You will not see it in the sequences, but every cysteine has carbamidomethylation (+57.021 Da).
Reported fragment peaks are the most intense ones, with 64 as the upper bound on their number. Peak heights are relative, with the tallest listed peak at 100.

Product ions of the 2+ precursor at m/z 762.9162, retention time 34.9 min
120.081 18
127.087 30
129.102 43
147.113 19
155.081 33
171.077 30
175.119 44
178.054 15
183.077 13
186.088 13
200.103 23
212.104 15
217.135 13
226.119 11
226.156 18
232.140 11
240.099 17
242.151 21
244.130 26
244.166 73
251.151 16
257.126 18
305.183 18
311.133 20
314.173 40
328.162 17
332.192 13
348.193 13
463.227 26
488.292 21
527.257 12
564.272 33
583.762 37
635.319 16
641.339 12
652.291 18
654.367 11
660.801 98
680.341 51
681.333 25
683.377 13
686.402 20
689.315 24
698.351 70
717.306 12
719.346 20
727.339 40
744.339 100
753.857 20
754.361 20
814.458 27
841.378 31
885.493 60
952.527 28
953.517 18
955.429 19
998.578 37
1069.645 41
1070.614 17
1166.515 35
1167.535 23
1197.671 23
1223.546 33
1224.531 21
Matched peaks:
- 175.119: y1
- 686.402: y6
- 814.458: y7
- 885.493: y8
- 998.578: y9
- 1197.671: y11
- 200.103: b2
- 328.162: b3
- 527.257: b5
- 183.077: b2-NH3
- 311.133: b3-NH3
First choice: AQQQALAQQQAALR (99%)
Calculated monoisotopic mass: 1523.8168 Da
Bonds covered: 7 of 13
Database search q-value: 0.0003
Protein match: Sla2 Src-like adaptor 2 (SLA2, A0ABP0BEH9)
Neutral mass: 1523.818 Da
Likely interfering peptide: FGPGPNNDYTSGSGR [z=2] - y2 232.140, y5 463.227, y6 564.272, y7 727.339, y12 1224.531

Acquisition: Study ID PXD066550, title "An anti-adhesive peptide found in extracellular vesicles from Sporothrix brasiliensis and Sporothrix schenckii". Organism of origin: Sporothrix sp. Protease: trypsin. Spectra were recorded on Orbitrap Exploris 480 using HCD fragmentation.